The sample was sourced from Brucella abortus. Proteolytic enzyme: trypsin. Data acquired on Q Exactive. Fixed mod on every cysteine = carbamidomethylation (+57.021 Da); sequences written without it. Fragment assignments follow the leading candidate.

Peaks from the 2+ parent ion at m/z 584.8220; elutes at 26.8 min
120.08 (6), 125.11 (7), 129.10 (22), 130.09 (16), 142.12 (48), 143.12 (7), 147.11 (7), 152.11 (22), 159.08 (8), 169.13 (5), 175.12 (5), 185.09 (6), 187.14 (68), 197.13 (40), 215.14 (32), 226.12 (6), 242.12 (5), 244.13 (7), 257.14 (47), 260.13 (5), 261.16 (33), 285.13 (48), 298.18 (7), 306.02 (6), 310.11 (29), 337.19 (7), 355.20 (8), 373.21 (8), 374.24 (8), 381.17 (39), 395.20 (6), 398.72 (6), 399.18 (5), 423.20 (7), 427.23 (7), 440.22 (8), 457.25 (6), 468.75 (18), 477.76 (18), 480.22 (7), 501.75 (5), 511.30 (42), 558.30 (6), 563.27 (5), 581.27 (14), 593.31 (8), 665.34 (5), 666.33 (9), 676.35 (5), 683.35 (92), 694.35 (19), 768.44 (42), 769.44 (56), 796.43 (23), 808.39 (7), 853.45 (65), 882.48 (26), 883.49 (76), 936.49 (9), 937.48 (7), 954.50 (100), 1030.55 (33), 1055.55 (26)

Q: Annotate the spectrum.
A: 147.11 y_1, 261.16 y_2, 374.24 y_3, 511.30 y_4, 683.35 y_6, 796.43 y_7, 398.72 y_7^2, 853.45 y_8, 427.23 y_8^2, 954.50 y_9, 477.76 y_9^2, 1055.55 y_10, 215.14 b_2, 373.21 b_4, 129.10 y_1-18, 130.09 y_1-17, 244.13 y_2-17, 665.34 y_6-18, 936.49 y_9-18, 937.48 y_9-17, 468.75 y_9-18^2, 197.13 b_2-18, 298.18 b_3-18, 355.20 b_4-18, 187.14 a_2, 159.08 internal TG, 242.12 internal TTG-18, 260.13 internal TTG, 310.11 internal GDH, 480.22 internal DHLN

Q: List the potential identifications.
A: LTTGIGDHLNK - almost certain, 99%
Probably co-isolated: HFNPITPGQR, 2+, precursor 583.81. Ions: 175.12 y_1, 285.13 b_2, 399.18 b_3, 457.25 y_4, 558.30 y_5, 768.44 y_7, 882.48 y_8